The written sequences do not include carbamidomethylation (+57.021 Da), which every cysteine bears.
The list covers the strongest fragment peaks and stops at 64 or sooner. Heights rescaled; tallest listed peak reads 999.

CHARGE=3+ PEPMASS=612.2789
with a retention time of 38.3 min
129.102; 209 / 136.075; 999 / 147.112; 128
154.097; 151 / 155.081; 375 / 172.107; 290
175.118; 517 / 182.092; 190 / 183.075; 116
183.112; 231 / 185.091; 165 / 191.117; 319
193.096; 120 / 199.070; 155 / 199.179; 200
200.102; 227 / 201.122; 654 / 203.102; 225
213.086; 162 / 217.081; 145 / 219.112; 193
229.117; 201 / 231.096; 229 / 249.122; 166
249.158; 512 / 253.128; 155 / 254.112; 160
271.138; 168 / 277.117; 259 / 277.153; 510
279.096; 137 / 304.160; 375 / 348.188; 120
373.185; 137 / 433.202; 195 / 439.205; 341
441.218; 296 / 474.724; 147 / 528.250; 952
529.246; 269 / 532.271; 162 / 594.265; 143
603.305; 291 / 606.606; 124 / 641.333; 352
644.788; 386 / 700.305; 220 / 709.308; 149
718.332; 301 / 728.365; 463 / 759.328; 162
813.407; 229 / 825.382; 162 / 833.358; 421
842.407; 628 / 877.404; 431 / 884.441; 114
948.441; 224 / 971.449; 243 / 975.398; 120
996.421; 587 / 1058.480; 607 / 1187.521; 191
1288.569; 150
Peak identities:
m/z 172.11: a2
m/z 175.12: y1
m/z 182.09: b2-H2O
m/z 183.08: b2-NH3
m/z 183.11: internal SL-H2O
m/z 191.12: internal AF-CO
m/z 199.07: internal ES-H2O
m/z 200.10: b2
m/z 201.12: internal SL
m/z 203.10: internal ET-CO
m/z 213.09: internal ET-H2O
m/z 217.08: internal ES
m/z 219.11: internal AF
m/z 231.10: internal ET
m/z 249.12: internal FE-CO
m/z 253.13: b3-H2O
m/z 254.11: b3-NH3
m/z 271.14: b3
m/z 277.12: internal FE
m/z 304.16: y2
m/z 441.22: y3
m/z 528.25: y4
m/z 594.27: y10++
m/z 641.33: y5
m/z 644.79: y11++
m/z 700.31: y12-H2O++
m/z 709.31: y12++
m/z 728.37: y6
m/z 759.33: b7-H2O
m/z 825.38: y7-NH3
m/z 842.41: y7
m/z 971.45: y8
m/z 975.40: b9-H2O
m/z 1058.48: y9
m/z 1187.52: y10
m/z 1288.57: y11
Candidates, best first:
#1 QAAFETESENSLSHER 0.99
Modifications: none
Error: +1.1 ppm
Bond coverage: 14 of 15
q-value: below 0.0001
Protein match: Engulfment and cell motility 3 (ELMO3, A0A671UVL0)
Protein positions: 317-332
Protein's organism: Sparus aurata
Measured neutral mass: 1833.815 Da
Order taken from the database: Q1-A2
Another precursor seems to contribute: EVYDDAVEER (2+, m/z 612.77): b2 229.12, y3 433.20, y4 532.27, y5 603.31, y6 718.33, y7 833.36, y8 996.42

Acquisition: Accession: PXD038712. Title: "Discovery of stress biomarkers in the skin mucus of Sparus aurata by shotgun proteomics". Sample origin: Sparus aurata. Sample details: material: skin mucus; treatment: hypoxia. The peptides come from proteins digested with trypsin. Instrument = Q Exactive.